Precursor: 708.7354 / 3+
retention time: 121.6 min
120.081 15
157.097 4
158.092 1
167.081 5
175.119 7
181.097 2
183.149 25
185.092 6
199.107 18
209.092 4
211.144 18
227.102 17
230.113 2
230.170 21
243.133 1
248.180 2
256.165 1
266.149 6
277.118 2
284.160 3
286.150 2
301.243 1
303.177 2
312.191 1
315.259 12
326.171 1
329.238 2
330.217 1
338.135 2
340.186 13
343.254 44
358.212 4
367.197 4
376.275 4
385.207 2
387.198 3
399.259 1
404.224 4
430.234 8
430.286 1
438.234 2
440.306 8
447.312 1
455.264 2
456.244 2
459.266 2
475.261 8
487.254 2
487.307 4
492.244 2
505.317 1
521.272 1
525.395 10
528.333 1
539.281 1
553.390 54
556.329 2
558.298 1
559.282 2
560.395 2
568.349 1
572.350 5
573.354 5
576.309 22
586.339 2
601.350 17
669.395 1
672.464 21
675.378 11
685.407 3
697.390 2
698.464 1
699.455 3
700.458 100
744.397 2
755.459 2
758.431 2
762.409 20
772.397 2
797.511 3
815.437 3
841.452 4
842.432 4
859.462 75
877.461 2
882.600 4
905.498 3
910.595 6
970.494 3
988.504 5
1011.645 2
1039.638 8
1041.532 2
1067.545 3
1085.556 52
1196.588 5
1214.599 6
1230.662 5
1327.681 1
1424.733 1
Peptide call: [+229.1629]-LPLFPIEPEPSVTATQR (almost certain)
Mods: a TMT 6/10/11-plex tag on the N-terminus
Calculated monoisotopic mass: 2123.1829 Da
Explained intensity: 87%
Bond coverage: 16 of 16
Source protein: AT01932p (snz, Q8T4E8)
Protein positions: 16-32
Order not shown by the fragments: none
Peak annotations: immonium F = 120.08, PS-28 internal = 157.10, y1-17 = 158.09, PS-18 internal = 167.08, y1 = 175.12, PL-28 internal = 183.15, PS internal = 185.09, EP-28 internal = 199.11, EP-18 internal = 209.09, PL internal = 211.14, EP internal = 227.10, TQ internal = 230.11, whole tag = 230.17, IE internal = 243.13, PSV-18 internal = 266.15, PSV internal = 284.16, y2-17 = 286.15, y2 = 303.18, a1 = 315.26, PIE internal = 340.19, b1 = 343.25, PLF internal = 358.21, PSVT internal = 385.21, y3-17 = 387.20, y3 = 404.22, y8^2 = 430.23, b2 = 440.31, PLFP internal = 455.26, PSVTA internal = 456.24, y4 = 475.26, FPIE internal = 487.25, a3 = 525.40, b3 = 553.39, y5-18 = 558.30, y5-17 = 559.28, PLFPI internal = 568.35, y5 = 576.31, a4 = 672.46, y6 = 675.38, PLFPIE internal = 697.39, b4 = 700.46, y7-18 = 744.40, y7 = 762.41, b5 = 797.51, y8-18 = 841.45, y8-17 = 842.43, y8 = 859.46, a6 = 882.60, b6 = 910.60, y9-18 = 970.49, y9 = 988.50, a7 = 1011.65, b7 = 1039.64, y10-18 = 1067.55, y10 = 1085.56, y11-18 = 1196.59, y11 = 1214.60, y12 = 1327.68, y13 = 1424.73

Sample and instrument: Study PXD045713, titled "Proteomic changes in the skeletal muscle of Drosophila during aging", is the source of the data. The sample material stems from Drosophila melanogaster. The protein sample was treated with trypsin for digestion. These are HCD spectra acquired on Orbitrap Fusion.